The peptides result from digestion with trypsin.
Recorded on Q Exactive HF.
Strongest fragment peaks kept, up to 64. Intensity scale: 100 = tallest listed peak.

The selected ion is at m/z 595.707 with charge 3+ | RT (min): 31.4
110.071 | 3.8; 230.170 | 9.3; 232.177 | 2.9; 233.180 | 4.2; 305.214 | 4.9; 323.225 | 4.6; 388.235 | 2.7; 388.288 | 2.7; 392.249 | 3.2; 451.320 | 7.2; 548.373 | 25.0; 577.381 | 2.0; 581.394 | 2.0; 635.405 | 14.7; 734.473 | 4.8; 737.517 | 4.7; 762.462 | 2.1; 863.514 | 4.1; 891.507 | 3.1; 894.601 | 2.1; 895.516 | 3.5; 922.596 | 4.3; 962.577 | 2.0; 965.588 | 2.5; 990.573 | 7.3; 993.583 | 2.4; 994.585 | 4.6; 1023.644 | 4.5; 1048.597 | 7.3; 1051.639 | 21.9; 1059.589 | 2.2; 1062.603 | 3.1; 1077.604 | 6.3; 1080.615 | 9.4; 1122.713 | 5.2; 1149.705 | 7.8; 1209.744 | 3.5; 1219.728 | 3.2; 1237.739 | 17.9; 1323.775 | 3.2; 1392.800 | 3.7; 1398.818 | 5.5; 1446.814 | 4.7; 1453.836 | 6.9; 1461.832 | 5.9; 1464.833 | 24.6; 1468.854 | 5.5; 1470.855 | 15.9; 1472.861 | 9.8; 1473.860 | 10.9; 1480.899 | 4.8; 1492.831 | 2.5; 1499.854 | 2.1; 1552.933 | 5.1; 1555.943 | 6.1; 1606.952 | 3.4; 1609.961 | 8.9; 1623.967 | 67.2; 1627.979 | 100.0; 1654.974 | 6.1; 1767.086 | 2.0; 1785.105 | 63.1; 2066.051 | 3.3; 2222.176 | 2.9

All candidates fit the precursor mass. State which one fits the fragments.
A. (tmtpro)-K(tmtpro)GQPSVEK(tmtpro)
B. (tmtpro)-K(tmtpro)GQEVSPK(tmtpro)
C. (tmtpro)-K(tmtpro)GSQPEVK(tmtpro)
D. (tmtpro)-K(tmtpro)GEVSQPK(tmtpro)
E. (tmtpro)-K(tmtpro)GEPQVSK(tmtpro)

B; (tmtpro)-K(tmtpro)GQEVSPK(tmtpro). The b and y ions that match come to 5 for A, 10 for B, 3 for C, 5 for D and 3 for E.

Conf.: very high, 99%
Fragment matches: precursor (1785.105), y2 (548.373), b4 (1051.639), b6 (1237.739), y3 (635.405), y7 (1048.597), y1 (451.320), tag ion (305.214), y4 (734.473), b1 (737.517), a4 (1023.644), b3 (922.596), y5 (863.514), a6 (1209.744), b6-H2O (1219.728), a3 (894.601)